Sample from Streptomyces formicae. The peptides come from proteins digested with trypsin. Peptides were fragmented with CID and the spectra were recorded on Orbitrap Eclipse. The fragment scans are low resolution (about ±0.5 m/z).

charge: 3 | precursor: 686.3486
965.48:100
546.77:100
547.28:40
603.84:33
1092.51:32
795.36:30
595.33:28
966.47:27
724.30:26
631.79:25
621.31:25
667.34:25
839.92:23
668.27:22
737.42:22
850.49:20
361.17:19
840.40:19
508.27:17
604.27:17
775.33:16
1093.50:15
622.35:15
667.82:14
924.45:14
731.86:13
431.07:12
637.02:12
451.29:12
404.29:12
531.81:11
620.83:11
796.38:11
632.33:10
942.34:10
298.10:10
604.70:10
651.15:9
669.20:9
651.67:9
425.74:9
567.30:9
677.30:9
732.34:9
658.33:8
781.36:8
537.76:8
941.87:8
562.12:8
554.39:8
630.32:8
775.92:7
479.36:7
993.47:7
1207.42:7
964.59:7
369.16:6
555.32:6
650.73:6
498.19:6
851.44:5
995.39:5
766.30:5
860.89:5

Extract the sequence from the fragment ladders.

The precursor sits at m/z 686.3486 with charge 3+, so the neutral mass is 2056.024 Da.

The y series goes from the C-terminus, and its starting value is water plus a proton (19.018):
y2 361.17: +342.15 = possibly R + W
y3 508.27: +147.10 = F
y4 595.33: +87.06 = S
y5 724.30: +128.97 = E
y6 795.36: +71.06 = A
y7 924.45: +129.09 = E
y8 995.39: +70.94 = A
y9 1092.51: +97.12 = P
y10 1207.42: +114.91 = D
Difference between MH+ and the last y ion: 849.61 = possibly K(+304.21) + L/I, after taking off the terminal +304.21

b series, read from the N-terminus, starting from a proton (1.007):
b1 404.29: +403.28 = V with the terminal +304.21
b ion 737.42: +333.13 = possibly F + W, or M(+15.99) + W
b ion 850.49: +113.07 = L/I
b ion 965.48: +114.99 = D

Together the steps give (tmtpro)-V[333.13]LDPAEAESF[342.15], with each open stretch written as its mass. Leu and Ile weigh the same, so both are written L.

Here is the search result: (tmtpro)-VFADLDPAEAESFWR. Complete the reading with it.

333.13: FAD, 333.132 by calculation
342.15: WR, 342.180 by calculation
The peptide's calculated mass is 2056.023 Da.

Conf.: 99%
Matched peaks: y4++ = 298.10, y2 = 361.17, b4++ = 369.16, b1 = 404.29, y8++ = 498.19, y3 = 508.27, b7++ = 531.81, y9-H2O++ = 537.76, y9++ = 546.77, b8++ = 567.30, y4 = 595.33, y10++ = 604.27, b9++ = 631.79, b10-H2O++ = 658.33, b10++ = 667.34, y5 = 724.30, b11++ = 731.86, b4 = 737.42, b12-H2O++ = 766.30, b12++ = 775.33, y6 = 795.36, y6 13C = 796.38, b13-H2O++ = 839.92, b5 = 850.49, b5 13C = 851.44, y7 = 924.45, b14++ = 941.87, b6 = 965.48, b6 13C = 966.47, y8 = 995.39, y9 = 1092.51, y9 13C = 1093.50, y10 = 1207.42